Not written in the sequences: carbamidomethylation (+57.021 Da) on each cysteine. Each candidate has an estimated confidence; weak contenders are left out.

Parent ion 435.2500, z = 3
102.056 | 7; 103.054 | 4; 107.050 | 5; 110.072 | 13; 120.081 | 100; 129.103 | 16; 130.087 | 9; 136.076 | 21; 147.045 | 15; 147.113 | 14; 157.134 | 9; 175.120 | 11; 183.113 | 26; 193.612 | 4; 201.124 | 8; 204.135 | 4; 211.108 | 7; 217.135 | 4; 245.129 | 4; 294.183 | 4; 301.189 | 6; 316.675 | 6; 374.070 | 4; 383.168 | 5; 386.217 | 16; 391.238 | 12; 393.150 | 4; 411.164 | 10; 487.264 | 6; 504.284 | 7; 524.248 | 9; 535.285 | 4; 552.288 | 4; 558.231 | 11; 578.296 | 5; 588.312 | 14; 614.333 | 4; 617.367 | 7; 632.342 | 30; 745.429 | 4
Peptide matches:
1. KFDILVTTPNR (99%)
PTMs: none
Precursor mass error: -1.1 ppm
Protein match: Probable ATP-dependent RNA helicase DDX52 (DDX52, Q9Y2R4)
Residues: 285-295
Observed mass: 1302.728 Da
Stretches of unproven order: K1-I4, P9-N10
Peak labels: Imm-F 120.081, y1 175.120, y3++ 193.612, y3 386.217, y4 487.264, b4 504.284, y5 588.312, b5 617.367

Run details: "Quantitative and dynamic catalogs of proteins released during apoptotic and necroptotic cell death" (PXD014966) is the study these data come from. Sample organism: Homo sapiens. Recorded for this sample: time: 7 h; method: label-free. Digestion was done with trypsin. Fragmentation by HCD.